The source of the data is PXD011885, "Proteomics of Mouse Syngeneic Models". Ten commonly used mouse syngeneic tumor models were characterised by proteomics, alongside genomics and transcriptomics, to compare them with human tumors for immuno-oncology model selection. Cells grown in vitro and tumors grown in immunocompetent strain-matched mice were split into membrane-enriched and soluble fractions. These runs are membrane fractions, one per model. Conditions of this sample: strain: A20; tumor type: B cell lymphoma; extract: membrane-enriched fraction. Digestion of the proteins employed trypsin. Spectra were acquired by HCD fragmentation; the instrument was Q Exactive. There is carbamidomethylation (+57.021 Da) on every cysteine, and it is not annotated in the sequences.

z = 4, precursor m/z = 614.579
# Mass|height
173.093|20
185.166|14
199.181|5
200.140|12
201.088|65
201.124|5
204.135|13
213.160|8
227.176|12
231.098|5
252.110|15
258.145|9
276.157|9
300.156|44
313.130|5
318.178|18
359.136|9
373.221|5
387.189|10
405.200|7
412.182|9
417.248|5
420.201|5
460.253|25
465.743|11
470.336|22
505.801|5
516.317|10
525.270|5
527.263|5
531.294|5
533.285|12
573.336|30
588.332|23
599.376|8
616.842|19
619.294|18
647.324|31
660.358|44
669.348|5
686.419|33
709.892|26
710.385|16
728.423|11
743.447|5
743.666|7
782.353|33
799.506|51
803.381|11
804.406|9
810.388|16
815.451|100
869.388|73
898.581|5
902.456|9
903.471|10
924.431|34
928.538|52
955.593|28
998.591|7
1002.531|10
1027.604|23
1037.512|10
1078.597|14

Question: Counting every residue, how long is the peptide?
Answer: 23 residues.

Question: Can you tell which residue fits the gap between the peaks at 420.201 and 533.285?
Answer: Spacing 113.084 -> leucine or isoleucine (L/I), residue mass 113.084.

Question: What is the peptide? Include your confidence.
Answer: NHPALNYNIVSGPPTHNIVVNGK
Estimated probability: 0.99
Runners-up: nothing close

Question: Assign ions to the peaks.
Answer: 204.135 (y2), 252.110 (b2), 318.178 (y3), 417.248 (y4), 420.201 (b4), 516.317 (y5), 531.294 (y10-NH3++), 533.285 (b5), 588.332 (y11++), 616.842 (y12++), 647.324 (b6), 660.358 (y13++), 709.892 (y14++), 743.447 (y7), 810.388 (b7), 924.431 (b8), 1037.512 (b9), 1078.597 (y10)

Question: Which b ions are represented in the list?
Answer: b2, b4, b5, b6, b7, b8 and b9.

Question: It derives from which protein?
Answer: Serine palmitoyltransferase 1 (Sptlc1, O35704), residues 76 to 98.

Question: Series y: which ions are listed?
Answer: y2, y3, y4, y5, y7, y10, y11, y12, y13 and y14.

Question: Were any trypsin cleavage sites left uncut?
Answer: Missed sites: 0.